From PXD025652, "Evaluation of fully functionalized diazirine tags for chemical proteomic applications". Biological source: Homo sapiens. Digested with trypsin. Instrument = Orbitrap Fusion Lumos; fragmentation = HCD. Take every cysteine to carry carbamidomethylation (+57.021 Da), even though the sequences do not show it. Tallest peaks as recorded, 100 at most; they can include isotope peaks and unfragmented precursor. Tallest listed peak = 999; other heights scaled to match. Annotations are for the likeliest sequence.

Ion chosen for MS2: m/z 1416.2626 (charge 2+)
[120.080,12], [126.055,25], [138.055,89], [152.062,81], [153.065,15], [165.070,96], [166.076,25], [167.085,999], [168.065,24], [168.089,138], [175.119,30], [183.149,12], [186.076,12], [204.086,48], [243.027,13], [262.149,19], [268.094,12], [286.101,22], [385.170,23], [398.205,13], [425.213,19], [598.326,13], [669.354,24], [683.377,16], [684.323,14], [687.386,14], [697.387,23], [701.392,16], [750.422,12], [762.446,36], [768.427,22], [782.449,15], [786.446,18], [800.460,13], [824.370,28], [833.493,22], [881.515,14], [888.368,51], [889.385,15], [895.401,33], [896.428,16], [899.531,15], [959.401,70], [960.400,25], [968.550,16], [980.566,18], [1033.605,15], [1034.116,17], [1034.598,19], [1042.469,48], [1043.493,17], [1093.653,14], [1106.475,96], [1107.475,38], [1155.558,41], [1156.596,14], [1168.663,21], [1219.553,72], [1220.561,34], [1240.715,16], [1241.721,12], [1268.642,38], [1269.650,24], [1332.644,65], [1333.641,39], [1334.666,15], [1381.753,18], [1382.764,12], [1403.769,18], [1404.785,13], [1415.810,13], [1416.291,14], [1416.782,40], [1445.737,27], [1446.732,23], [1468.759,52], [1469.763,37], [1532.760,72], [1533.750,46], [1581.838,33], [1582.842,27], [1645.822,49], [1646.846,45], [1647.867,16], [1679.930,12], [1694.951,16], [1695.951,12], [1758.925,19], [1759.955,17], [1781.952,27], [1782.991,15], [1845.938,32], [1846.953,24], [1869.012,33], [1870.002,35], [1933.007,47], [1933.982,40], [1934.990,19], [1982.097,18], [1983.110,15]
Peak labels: 175.119 y1, 262.149 y2, 425.213 y3, 684.323 y5, 888.368 y7, 959.401 y8, 1106.475 y9, 1219.553 y10, 1332.644 y11, 1445.737 y12, 1532.760 y13, 1645.822 y14, 1758.925 y15, 1845.938 y16, 1933.007 y17, 786.446 b9, 899.531 b10, 824.370 y7-CH4SO, 1155.558 y10-CH4SO, 1268.642 y11-CH4SO, 1468.759 y13-CH4SO, 1581.838 y14-CH4SO, 1781.952 y16-CH4SO, 697.387 b8-H2O, 768.427 b9-H2O, 881.515 b10-H2O, 968.550 b11-H2O, 1168.663 b13-H2O, 120.080 Imm-F, 960.400 y8 M+1, 1107.475 y9 M+1, 1220.561 y10 M+1, 1269.650 y11-CH4SO M+1, 1333.641 y11 M+1, 1446.732 y12 M+1, 1469.763 y13-CH4SO M+1, 1582.842 y14-CH4SO M+1, 1846.953 y16 M+1
Possible identities: {"VVGTGTSLALSSLLSLLLFAGM[+15.9949]QMYSR": 0.85, "none of these": 0.15}
Mods: oxidation on M22
Bond coverage: 16 of 26
Protein match: Dolichyl-diphosphooligosaccharide--protein glycosyltransferase subunit KCP2 (KRTCAP2, Q8N6L1)
Taxon: Homo sapiens
Measured neutral mass: 2830.511 Da
Order not fixed by the main ion series: V1-A9, G21-M22, Q23-M24